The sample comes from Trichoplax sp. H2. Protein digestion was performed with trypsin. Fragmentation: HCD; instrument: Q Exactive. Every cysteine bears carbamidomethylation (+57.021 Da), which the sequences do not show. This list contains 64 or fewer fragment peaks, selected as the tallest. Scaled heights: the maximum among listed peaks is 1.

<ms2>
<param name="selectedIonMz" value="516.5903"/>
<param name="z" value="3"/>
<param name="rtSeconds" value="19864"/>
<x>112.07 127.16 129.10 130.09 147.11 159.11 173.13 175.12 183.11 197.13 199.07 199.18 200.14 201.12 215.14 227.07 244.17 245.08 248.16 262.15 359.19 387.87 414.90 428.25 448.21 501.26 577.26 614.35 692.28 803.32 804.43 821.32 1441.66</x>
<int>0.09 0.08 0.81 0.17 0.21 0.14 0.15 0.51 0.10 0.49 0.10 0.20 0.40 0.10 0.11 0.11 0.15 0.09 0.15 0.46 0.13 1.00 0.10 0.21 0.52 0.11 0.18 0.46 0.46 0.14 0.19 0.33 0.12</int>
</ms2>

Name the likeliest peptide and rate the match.
SVKADLIEDEGESR
Match confidence: very high, 99%

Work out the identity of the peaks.
ion	m/z
a2	159.11
y1	175.12
y2	262.15
int KADL	428.25
y4	448.21
b5	501.26
y5	577.26
b6	614.35
y6	692.28
y7-H2O	803.32
y7	821.32

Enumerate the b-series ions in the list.
b5 and b6.

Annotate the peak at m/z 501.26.
That's b5 at m/z 501.26, in other words the first 5 residues (SVKAD), charge 1+.

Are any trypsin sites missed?
The sequence shows 1: after K3.